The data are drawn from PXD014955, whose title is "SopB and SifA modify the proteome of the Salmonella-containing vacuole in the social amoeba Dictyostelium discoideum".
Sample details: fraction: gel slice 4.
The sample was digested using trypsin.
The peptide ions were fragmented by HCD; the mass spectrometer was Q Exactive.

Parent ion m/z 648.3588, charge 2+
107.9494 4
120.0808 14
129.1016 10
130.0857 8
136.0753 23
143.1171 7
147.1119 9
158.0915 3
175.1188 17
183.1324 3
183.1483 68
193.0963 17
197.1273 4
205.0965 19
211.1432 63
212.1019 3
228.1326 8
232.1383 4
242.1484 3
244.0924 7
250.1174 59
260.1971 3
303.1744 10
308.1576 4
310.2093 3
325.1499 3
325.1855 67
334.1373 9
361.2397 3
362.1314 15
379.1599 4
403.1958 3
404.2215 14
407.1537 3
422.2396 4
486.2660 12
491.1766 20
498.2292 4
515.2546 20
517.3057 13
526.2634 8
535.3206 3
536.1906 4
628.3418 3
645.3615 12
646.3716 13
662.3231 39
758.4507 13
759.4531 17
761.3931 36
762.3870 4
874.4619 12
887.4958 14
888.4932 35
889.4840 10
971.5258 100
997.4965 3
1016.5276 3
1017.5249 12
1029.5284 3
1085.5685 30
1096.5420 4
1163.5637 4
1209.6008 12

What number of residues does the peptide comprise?
The peptide is 11 residues long.

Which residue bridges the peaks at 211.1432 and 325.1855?
Taking the difference yields 114.0423, in agreement with asparagine (N), residue mass 114.0429.

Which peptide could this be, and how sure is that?
PLNPLVFPNER, probability 99%

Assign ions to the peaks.
175.1188 = y1; 515.2546 = y4; 662.3231 = y5; 761.3931 = y6; 971.5258 = y8; 486.2660 = y8++; 1085.5685 = y9; 211.1432 = b2; 325.1855 = b3; 422.2396 = b4; 535.3206 = b5; 158.0915 = y1-NH3; 498.2292 = y4-NH3; 308.1576 = b3-NH3; 517.3057 = b5-H2O; 183.1483 = a2; 212.1019 = internal NP; 228.1326 = internal LN; 244.0924 = internal NE; 310.2093 = internal PLV; 120.0808 = immonium F

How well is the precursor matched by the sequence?
The error is -0.2 ppm, given a calculated m/z of 648.3590.

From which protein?
Eukaryotic translation initiation factor 2A (eif2a, Q54PV7, Dictyostelium discoideum), residues 451 to 461.

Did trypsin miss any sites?
None present.

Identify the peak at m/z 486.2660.
Peak m/z 486.2660 -> y8++: the last 8 residues (PLVFPNER), charge 2+.